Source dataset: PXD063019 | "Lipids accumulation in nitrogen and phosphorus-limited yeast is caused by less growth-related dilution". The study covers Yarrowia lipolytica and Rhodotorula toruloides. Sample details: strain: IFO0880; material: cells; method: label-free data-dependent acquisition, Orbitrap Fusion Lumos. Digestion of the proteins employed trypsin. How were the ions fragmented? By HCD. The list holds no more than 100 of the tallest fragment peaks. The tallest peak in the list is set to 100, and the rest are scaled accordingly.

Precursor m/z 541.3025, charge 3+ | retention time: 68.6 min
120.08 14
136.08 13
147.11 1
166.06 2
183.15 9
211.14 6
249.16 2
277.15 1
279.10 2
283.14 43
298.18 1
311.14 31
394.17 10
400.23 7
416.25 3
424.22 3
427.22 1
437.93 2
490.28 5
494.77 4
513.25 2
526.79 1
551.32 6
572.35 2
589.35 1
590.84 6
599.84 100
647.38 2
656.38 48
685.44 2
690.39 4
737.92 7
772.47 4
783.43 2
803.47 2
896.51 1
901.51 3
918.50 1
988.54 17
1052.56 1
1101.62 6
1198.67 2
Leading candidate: FYLPLSESLRPATK
Estimated probability: 99%
Next best: none
Mods: none
Elemental formula: C76H120N18O21
Intensity explained: 91%
Bond coverage: 11 of 13
Order not shown by the fragments: P11-T13
Ion assignments:
  120.08 imm(F)
  136.08 imm(Y)
  147.11 y1
  183.15 LP-CO internal
  211.14 LP internal
  249.16 YL-CO internal
  277.15 YL internal
  283.14 a2
  298.18 PLS internal
  311.14 b2
  400.23 y11+++
  416.25 y4
  424.22 b3
  427.22 PLSE internal
  437.93 y12+++
  494.77 y9++
  551.32 y10++
  572.35 y5
  590.84 y11-H2O++
  599.84 y11++
  647.38 y12-H2O++
  656.38 y12++
  685.44 y6
  737.92 y13++
  772.47 y7
  901.51 y8
  988.54 y9
  1101.62 y10
  1198.67 y11